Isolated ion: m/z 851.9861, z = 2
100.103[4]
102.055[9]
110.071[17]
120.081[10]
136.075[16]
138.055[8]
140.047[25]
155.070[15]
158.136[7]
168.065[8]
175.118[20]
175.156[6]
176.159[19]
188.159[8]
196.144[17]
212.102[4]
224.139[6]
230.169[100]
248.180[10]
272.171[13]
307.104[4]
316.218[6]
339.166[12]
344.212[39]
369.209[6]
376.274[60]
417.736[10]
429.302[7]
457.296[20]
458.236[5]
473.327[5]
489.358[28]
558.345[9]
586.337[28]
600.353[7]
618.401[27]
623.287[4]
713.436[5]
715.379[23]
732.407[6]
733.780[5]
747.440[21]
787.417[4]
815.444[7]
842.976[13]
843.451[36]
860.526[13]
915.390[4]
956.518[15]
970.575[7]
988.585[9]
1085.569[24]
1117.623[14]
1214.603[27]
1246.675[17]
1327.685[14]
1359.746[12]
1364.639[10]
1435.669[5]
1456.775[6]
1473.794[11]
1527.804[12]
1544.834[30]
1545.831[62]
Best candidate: (tmt)-NQEIELEELK(tmt) [99%]
Monoisotopic mass: 1701.9555 Da
Error: +1.3 ppm
Explained intensity: 40%
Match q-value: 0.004
Precursor neutral mass: 1701.958 Da
Fragment ions:
- 102.055: imm. E
- 230.169: cleaved tag
- 316.218: a(1)
- 344.212: b(1)
- 376.274: y(1)
- 489.358: y(2)
- 618.401: y(3)
- 747.440: y(4)
- 842.976: p-18^2
- 860.526: y(5)
- 956.518: b(6)
- 1085.569: b(7)
- 1214.603: b(8)
- 1327.685: b(9)
- 1359.746: y(9)

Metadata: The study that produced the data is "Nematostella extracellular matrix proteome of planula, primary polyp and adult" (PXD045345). The biological source of the sample is Nematostella vectensis. Experimental condition: material: decellularized mesoglea (extracellular matrix). Protein cleavage by trypsin. MS instrument: Q Exactive.